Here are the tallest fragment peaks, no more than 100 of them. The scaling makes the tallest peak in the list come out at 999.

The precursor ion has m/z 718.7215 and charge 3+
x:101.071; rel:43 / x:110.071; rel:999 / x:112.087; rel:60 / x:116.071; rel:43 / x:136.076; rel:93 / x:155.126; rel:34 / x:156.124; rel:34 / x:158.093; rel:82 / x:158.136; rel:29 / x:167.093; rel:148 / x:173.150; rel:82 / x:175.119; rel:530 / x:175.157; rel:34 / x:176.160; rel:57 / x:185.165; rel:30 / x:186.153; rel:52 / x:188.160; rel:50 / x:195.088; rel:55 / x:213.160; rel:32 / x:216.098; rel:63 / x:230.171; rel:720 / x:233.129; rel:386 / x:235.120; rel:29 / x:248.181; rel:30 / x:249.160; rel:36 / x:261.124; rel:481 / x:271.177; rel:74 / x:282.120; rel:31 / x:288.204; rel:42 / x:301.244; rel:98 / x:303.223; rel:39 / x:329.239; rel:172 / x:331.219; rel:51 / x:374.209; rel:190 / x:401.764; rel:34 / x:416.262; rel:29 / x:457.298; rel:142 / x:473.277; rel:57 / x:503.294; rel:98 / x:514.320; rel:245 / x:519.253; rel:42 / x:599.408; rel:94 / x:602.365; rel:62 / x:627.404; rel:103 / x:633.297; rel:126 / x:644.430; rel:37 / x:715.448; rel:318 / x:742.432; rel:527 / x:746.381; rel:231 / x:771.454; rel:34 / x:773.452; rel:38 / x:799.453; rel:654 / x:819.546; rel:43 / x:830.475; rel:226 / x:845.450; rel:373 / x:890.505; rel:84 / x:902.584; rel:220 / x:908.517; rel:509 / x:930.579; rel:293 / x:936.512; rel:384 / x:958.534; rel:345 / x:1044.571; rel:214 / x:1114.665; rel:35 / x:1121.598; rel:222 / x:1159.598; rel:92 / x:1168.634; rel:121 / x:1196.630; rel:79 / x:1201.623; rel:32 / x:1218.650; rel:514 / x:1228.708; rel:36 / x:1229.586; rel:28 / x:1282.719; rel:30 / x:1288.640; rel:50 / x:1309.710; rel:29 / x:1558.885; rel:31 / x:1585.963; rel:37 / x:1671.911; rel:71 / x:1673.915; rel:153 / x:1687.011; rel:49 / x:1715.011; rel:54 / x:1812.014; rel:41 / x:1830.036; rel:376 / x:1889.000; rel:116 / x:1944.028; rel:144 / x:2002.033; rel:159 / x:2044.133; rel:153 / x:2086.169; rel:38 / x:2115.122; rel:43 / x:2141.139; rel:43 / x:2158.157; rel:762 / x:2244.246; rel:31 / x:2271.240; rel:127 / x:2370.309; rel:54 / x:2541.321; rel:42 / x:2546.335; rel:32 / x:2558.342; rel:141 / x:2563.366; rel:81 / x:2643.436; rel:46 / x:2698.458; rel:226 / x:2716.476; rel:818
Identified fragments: y1 (175.119); y4 (519.253); y5 (633.297); y6 (746.381); y7 (845.450); y8 (958.534); y9 (1121.598); y10 (1218.650); b1 (329.239); b2 (457.298); b3 (514.320); b4 (627.404); b5 (742.432); b6 (799.453); b7 (936.512); b9 (1196.630); b10 (1309.710); y1-NH3 (158.093); y10-NH3 (1201.623); a1 (301.244); a4 (599.408); a6 (771.454); a7 (908.517); a9 (1168.634); internal-PYI (374.209); internal-PYIV (473.277); Q immonium (101.071); H immonium (110.071); R-NH3 immonium (112.087); Y immonium (136.076); whole tag (230.171)
Top candidate: [TMT6plex]-VQGIDGHPYIVLNNTER
Chance of being right: 0.99
Modified residues: a TMT 6/10/11-plex tag on the N-terminus; Elemental formula: C92[13C]4H153N26[15N]O29; Precursor error: -0.2 ppm; Matched intensity: 50%; Bonds covered: 14 of 16; Species: Homo sapiens; Order taken from the database: N14-E16

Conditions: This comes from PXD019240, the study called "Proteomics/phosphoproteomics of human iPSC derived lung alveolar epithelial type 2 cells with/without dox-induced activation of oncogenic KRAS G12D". Taxonomy: Homo sapiens. Recorded for this sample: strain: iPSC line with NKX2-1 GFP and SFTPC tdTomato reporters; material: iPSC-derived alveolar epithelial type 2 cells; genotype: doxycycline-inducible KRAS G12D in AAVS1; extract: whole proteome; tmt mix: doxycycline vs vehicle. Digestion enzyme: trypsin. Acquisition instrument: Q Exactive HF-X. The software merged each recognised isotope cluster into one peak at charge 1.